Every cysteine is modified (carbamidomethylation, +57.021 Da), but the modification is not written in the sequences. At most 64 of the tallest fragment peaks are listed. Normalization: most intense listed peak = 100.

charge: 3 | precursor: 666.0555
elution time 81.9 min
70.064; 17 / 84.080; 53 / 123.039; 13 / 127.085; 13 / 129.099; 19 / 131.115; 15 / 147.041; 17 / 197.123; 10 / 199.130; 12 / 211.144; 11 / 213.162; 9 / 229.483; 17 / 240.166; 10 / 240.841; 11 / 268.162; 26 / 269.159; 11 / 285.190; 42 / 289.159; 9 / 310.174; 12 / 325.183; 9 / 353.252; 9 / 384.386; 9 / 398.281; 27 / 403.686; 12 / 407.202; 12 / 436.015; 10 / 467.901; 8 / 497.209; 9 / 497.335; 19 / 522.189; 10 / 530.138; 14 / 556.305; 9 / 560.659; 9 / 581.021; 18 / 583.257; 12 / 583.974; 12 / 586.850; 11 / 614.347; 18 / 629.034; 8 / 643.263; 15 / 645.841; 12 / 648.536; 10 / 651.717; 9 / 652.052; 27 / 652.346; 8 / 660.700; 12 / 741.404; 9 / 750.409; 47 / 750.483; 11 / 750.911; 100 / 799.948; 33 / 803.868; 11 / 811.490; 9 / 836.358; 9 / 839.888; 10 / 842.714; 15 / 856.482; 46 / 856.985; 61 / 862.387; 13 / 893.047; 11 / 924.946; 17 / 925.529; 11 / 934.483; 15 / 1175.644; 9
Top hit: IK[+43.0058]LVPINLQNRPAWYK
P(correct): 35%
Fragment assignments:
70.064; 17 <imm P> / 84.080; 53 <imm K-NH3> / 123.039; 13 <none> / 127.085; 13 <none> / 129.099; 19 <none> / 131.115; 15 <none> / 147.041; 17 <none> / 197.123; 10 <none> / 199.130; 12 <none> / 211.144; 11 <none> / 213.162; 9 <none> / 229.483; 17 <none> / 240.166; 10 <none> / 240.841; 11 <none> / 268.162; 26 <b2-NH3> / 269.159; 11 <none> / 285.190; 42 <b2> / 289.159; 9 <none> / 310.174; 12 <y2> / 325.183; 9 <none> / 353.252; 9 <none> / 384.386; 9 <none> / 398.281; 27 <b3> / 403.686; 12 <none> / 407.202; 12 <none> / 436.015; 10 <none> / 467.901; 8 <none> / 497.209; 9 <none> / 497.335; 19 <b4> / 522.189; 10 <none> / 530.138; 14 <none> / 556.305; 9 <none> / 560.659; 9 <none> / 581.021; 18 <none> / 583.257; 12 <none> / 583.974; 12 <none> / 586.850; 11 <none> / 614.347; 18 <none> / 629.034; 8 <none> / 643.263; 15 <none> / 645.841; 12 <none> / 648.536; 10 <none> / 651.717; 9 <none> / 652.052; 27 <none> / 652.346; 8 <none> / 660.700; 12 <none> / 741.404; 9 <none> / 750.409; 47 <y12²⁺> / 750.483; 11 <none> / 750.911; 100 <none> / 799.948; 33 <y13²⁺> / 803.868; 11 <none> / 811.490; 9 <none> / 836.358; 9 <none> / 839.888; 10 <none> / 842.714; 15 <none> / 856.482; 46 <y14²⁺> / 856.985; 61 <y14²⁺ iso1> / 862.387; 13 <none> / 893.047; 11 <none> / 924.946; 17 <none> / 925.529; 11 <b15²⁺> / 934.483; 15 <y7> / 1175.644; 9 <y9>

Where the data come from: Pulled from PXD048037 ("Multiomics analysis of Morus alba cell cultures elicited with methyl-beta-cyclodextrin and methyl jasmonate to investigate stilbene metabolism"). The sample was sourced from Morus alba. Conditions of this sample: material: suspension culture cells; extract: total protein, phenol extraction, tryptic digest. Enzyme used for proteolysis: trypsin. Instrument: 6550 iFunnel Q-TOF LC/MS (fragmentation by CID).